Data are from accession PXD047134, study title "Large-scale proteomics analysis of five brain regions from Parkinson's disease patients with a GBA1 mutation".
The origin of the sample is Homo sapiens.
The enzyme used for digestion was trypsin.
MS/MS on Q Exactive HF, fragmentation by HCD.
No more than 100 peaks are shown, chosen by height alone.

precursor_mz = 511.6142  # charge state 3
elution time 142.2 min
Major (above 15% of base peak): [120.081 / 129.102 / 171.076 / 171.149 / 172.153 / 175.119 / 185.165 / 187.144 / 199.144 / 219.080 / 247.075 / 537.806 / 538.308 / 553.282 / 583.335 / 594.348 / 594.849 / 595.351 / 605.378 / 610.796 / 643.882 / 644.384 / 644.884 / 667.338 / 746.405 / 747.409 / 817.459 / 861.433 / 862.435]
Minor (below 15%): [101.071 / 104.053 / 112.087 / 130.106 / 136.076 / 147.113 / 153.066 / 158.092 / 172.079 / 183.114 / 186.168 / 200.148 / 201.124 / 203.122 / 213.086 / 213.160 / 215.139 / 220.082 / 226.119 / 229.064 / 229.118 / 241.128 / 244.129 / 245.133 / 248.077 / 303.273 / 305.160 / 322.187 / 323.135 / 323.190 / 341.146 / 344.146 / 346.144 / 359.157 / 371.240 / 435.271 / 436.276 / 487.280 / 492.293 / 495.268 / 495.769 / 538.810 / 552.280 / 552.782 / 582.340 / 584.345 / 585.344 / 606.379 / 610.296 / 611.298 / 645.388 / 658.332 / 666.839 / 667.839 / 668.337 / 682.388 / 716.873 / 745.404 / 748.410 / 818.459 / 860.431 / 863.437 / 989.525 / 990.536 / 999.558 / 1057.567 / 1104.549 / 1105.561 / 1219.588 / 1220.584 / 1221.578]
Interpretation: DMVITRPDIGFLR
Confidence: 98%
PTMs: none
Calculated monoisotopic mass: 1531.8181 Da
Precursor mass error: +1.8 ppm
Cleavages seen: 9 of 12
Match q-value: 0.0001
Species: Homo sapiens
Precursor neutral mass: 1531.821 Da
Order taken from the database: D1-M2, P7-D8, F11-L12
Fragment ions: 104.053 [imm(M)], 112.087 [imm(R-NH3)], 120.081 [imm(F)], 158.092 [y(1)-NH3], 175.119 [y(1)], 219.080 [a(2)], 220.082 [a(2) iso1], 229.064 [b(2)-H2O], 247.075 [b(2)], 248.077 [b(2) iso1], 346.144 [b(3)], 371.240 [int(ITR)], 435.271 [y(3)], 487.280 [y(8) 2+], 492.293 [y(4)], 537.806 [y(9) 2+], 538.308 [y(9) 2+ iso1], 538.810 [y(9) 2+ iso2], 594.348 [y(10) 2+], 594.849 [y(10) 2+ iso1], 595.351 [y(10) 2+ iso2], 605.378 [y(5)], 606.379 [y(5) iso1], 643.882 [y(11) 2+], 644.384 [y(11) 2+ iso1], 644.884 [y(11) 2+ iso2], 645.388 [y(11) 2+ iso3], 817.459 [y(7)], 818.459 [y(7) iso1]